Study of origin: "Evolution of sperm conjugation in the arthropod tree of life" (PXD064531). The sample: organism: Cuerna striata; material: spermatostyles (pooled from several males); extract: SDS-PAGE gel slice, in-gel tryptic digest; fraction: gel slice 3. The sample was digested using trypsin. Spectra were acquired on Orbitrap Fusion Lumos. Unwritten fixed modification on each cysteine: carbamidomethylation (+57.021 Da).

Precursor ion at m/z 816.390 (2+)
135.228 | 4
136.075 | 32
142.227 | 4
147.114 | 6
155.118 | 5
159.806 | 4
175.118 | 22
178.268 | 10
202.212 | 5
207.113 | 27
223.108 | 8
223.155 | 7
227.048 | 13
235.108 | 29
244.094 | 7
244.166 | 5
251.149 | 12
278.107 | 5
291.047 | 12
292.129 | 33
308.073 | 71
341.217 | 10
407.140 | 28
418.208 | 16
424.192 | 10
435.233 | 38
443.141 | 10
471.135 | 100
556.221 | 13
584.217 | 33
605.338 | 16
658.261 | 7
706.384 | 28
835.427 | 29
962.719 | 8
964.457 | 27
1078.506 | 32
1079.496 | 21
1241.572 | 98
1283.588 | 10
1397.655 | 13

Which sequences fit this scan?
* AYGVYNEETGIPYR (99%)

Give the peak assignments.
imm(Y) at 136.075 | y1 at 175.118 | a2 at 207.113 | b2 at 235.108 | b3 at 292.129 | y3-NH3 at 418.208 | y3 at 435.233 | y5 at 605.338 | y6 at 706.384 | y7 at 835.427 | y8 at 964.457 | y9 at 1078.506 | y10 at 1241.572 | y12 at 1397.655

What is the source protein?
thioredoxin-dependent peroxiredoxin (g.14274, A0A1B6FDG1, Cuerna arida), residues 164 to 177; number of other genes with the same peptide: 3.

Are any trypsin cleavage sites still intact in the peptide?
No site was missed.

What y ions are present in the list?
y1, y3, y5, y6, y7, y8, y9, y10 and y12.